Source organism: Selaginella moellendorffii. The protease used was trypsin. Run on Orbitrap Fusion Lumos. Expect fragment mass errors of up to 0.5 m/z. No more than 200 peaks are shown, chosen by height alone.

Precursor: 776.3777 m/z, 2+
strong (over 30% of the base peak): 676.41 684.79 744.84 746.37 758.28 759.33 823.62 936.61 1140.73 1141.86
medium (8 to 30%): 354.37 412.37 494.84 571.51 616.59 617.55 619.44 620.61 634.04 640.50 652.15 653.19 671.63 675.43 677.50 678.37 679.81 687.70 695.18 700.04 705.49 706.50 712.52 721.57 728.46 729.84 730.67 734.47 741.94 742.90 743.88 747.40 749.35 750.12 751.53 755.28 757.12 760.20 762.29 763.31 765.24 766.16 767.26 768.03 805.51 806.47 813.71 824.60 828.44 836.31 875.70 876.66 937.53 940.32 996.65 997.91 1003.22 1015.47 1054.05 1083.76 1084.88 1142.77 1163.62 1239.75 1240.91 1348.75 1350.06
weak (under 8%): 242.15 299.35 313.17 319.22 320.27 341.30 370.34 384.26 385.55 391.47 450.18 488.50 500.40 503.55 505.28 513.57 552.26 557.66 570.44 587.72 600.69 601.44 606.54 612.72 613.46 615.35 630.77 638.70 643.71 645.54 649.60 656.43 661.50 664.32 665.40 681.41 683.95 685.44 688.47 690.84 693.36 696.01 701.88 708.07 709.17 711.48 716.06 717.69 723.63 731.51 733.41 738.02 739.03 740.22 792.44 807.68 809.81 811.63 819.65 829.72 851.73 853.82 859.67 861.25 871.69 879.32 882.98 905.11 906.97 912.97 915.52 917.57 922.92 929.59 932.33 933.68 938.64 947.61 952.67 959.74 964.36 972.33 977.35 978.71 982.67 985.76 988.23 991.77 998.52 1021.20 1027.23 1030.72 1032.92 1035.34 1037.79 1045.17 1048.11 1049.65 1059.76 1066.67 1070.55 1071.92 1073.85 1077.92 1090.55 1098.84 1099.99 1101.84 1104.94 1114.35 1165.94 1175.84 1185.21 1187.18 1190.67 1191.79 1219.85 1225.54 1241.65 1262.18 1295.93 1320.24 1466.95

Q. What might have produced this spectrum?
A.
#1 AIGAVGFIM(ox)GNDADGK (99%)

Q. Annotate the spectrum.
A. 319.22 y3; 505.28 y5; 619.44 y6; 676.41 y7; 823.62 y8; 936.61 y9; 1083.76 y10; 1140.73 y11; 1239.75 y12; 620.61 y12 2+; 684.79 y14 2+; 412.37 b5; 616.59 b7; 876.66 b9; 933.68 b10; 1348.75 b14; 805.51 y8-H2O; 806.47 y8-NH3; 1030.72 b11-NH3; 677.50 y7 13C; 824.60 y8 13C; 937.53 y9 13C; 1141.86 y11 13C

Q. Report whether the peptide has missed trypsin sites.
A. Zero missed sites.